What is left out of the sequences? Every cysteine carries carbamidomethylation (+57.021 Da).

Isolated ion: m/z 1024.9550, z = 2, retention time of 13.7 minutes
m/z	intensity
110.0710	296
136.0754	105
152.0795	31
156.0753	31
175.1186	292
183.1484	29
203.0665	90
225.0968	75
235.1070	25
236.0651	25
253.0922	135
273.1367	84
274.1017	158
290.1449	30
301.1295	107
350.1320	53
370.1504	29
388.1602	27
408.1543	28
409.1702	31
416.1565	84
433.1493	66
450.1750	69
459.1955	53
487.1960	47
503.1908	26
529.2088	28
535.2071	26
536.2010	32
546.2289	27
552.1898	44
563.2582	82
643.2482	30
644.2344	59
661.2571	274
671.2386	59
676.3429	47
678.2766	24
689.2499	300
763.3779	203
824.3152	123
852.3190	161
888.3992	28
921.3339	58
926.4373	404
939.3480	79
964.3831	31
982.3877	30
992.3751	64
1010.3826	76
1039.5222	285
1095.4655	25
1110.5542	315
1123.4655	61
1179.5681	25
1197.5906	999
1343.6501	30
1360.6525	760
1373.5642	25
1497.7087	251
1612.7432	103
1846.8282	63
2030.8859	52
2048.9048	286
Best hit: SDAYDHYSAIYSLLCDR
Confidence: 99%
PTMs: only the fixed ones | Elemental formula: C89H129N23O31S | Error: +0.4 ppm | Matched intensity: 93% | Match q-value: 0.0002
Peak labels: Imm-H at 110.0710, Imm-Y at 136.0754, y1+ at 175.1186, b2+ at 203.0665, int DH-CO at 225.0968, int AY at 235.1070, int DH at 253.0922, b3+ at 274.1017, y2+ at 290.1449, int HY at 301.1295, int DAY at 350.1320, int HYS-H2O at 370.1504, int HYS at 388.1602, int YDH at 416.1565, y3-NH3+ at 433.1493, y3+ at 450.1750, int HYSA at 459.1955, int AYDH at 487.1960, int DHYS at 503.1908, y4-NH3+ at 546.2289, b5+ at 552.1898, y4+ at 563.2582, a6+ at 661.2571, b6-H2O+ at 671.2386, y5+ at 676.3429, b12-H2O++ at 678.2766, b6+ at 689.2499, y6+ at 763.3779, a7+ at 824.3152, b7+ at 852.3190, y14++ at 888.3992, b8-H2O+ at 921.3339, y7+ at 926.4373, b8+ at 939.3480, a9+ at 982.3877, b9-H2O+ at 992.3751, b9+ at 1010.3826, y8+ at 1039.5222, a10+ at 1095.4655, y9+ at 1110.5542, b10+ at 1123.4655, y10-H2O+ at 1179.5681, y10+ at 1197.5906, y11+ at 1360.6525, b12+ at 1373.5642, y12+ at 1497.7087, y13+ at 1612.7432, y15+ at 1846.8282, p+ at 2048.9048

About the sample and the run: The study provides deep-scale proteomes of cell lines used in SARS-CoV-2 research (Calu-3, Caco-2, ACE2-transfected A549 and Vero E6) and follows proteome changes in Vero E6 cells on viral infection. It also builds spectral libraries for DIA and PRM assays of SARS-CoV-2 proteins. For digestion, trypsin was used. The instrument used was Orbitrap Fusion Lumos.